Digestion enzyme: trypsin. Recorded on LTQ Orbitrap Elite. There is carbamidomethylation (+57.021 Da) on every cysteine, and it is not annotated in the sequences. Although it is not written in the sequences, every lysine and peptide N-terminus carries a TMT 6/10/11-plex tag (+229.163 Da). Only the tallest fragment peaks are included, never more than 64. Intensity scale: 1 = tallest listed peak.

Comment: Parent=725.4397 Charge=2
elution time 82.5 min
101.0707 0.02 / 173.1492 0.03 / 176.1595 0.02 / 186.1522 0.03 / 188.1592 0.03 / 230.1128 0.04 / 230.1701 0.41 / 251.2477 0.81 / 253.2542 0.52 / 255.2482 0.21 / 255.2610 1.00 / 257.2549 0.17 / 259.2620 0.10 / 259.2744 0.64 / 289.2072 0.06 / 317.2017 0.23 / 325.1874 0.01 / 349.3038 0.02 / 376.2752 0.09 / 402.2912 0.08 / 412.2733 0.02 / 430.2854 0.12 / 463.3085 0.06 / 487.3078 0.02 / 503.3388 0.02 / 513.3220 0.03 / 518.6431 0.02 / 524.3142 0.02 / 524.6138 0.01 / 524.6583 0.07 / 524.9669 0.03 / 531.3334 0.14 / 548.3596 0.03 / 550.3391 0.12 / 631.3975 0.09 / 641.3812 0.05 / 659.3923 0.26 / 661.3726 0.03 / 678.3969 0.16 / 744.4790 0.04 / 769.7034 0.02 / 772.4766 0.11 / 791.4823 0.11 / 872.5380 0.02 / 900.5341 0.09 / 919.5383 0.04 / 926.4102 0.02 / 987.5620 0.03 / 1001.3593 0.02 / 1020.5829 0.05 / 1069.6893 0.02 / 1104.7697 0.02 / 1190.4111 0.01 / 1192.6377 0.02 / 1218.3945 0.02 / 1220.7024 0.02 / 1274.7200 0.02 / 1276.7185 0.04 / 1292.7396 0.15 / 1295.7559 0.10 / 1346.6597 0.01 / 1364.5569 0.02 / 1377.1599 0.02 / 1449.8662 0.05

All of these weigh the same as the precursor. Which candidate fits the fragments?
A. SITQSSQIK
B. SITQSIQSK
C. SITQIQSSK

It's C: SITQIQSSK. Ion matches (b and y): 8 for A, 10 for B and 14 for C.

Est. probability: 99%
Explained peaks: 376.2752: y1 | 463.3085: y2 | 550.3391: y3 | 678.3969: y4 | 791.4823: y5 | 919.5383: y6 | 1020.5829: y7 | 317.2017: b1 | 430.2854: b2 | 531.3334: b3 | 659.3923: b4 | 772.4766: b5 | 900.5341: b6 | 987.5620: b7 | 661.3726: y4-NH3 | 412.2733: b2-H2O | 513.3220: b3-H2O | 641.3812: b4-H2O | 289.2072: a1 | 402.2912: a2 | 503.3388: a3 | 631.3975: a4 | 744.4790: a5 | 872.5380: a6 | 1449.8662: prec | 101.0707: Q immonium | 230.1701: intact tag